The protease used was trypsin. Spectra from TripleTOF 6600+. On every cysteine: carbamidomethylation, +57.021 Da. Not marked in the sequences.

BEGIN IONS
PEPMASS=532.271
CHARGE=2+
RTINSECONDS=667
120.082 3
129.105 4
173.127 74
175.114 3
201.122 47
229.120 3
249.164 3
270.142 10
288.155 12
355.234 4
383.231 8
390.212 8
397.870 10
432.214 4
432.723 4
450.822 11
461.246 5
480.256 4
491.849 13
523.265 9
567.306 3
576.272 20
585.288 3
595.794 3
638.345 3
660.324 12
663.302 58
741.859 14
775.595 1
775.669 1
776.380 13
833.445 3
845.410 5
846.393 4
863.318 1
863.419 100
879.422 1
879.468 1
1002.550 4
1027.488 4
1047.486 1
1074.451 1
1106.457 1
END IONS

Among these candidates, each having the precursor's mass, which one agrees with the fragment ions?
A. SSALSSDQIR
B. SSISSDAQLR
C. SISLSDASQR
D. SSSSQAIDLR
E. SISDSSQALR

The answer is C. b and y ion matches: 0 for A, 2 for B, 9 for C, 0 for D and 5 for E.

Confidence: confident, 99%
Matched peaks: 173.13 -> a2, 201.12 -> b2, 270.14 -> b3-H2O, 288.16 -> b3, 383.23 -> b4-H2O, 390.21 -> y3, 432.21 -> y8^2, 461.25 -> y4, 523.27 -> parent-H2O^2, 576.27 -> y5, 585.29 -> b6-H2O, 663.30 -> y6, 776.38 -> y7, 845.41 -> y8-H2O, 846.39 -> y8-NH3, 863.42 -> y8